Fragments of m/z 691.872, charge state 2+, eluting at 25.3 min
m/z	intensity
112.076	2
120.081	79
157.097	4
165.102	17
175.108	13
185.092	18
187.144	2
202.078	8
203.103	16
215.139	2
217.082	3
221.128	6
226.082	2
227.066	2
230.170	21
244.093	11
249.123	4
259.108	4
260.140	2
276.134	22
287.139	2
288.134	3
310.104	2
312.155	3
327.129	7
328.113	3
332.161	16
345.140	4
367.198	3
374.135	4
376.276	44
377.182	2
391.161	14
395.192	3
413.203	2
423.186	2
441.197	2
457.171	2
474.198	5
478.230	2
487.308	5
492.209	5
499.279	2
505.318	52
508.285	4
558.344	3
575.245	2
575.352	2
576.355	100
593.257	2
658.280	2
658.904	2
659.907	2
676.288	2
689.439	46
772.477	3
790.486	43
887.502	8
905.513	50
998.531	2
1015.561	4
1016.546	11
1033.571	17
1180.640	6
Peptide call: TTFQDTLAEK[TMT6plex]
Posterior probability: 99%
PTMs: a TMT 6/10/11-plex tag on K10; Formula: C58[13C]4H100N13[15N]O21; Calculated monoisotopic mass: 1381.7292 Da; Share of listed intensity explained: 88%; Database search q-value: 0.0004; Precursor neutral mass: 1381.729 Da; Residues the ladder does not order: none
Ion assignments: 576.355 is y3, 120.081 is immonium F, 505.318 is y2, 905.513 is y6, 689.439 is y4, 376.276 is y1, 790.486 is y5, 276.134 is internal-FQ, 230.170 is intact tag, 185.092 is b2-H2O, 1033.571 is y7, 203.103 is b2, 332.161 is b3-H2O, 391.161 is internal-FQD, 175.108 is a2, 244.093 is internal-QD, 1016.546 is y7-NH3, 887.502 is y6-H2O, 327.129 is internal-QDT-H2O, 221.128 is internal-TF-CO, 1180.640 is y8, 492.209 is internal-TFQD, 487.308 is y2-H2O, 508.285 is y7-H2O²⁺, 345.140 is internal-QDT, 249.123 is internal-TF, 1015.561 is y7-H2O, 772.477 is y5-H2O, 558.344 is y3-H2O, 217.082 is internal-DT, 593.257 is b5, 478.230 is b4, 377.182 is internal-TFQ, 575.245 is b5-H2O, 215.139 is internal-TL, 187.144 is internal-TL-CO, 676.288 is b6-H2O

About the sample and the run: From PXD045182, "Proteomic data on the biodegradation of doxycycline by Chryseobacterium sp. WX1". Origin (species): Chryseobacterium sp. P567. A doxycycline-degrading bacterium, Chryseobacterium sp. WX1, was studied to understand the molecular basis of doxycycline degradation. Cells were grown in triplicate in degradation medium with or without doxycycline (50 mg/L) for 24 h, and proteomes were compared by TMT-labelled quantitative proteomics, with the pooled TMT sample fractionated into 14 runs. Conditions of this sample: strain: WX1; material: cells; time: 24 h; medium: doxycycline degradation medium. Peptides were produced with trypsin as the protease. Acquired on Orbitrap Exploris 480 with HCD.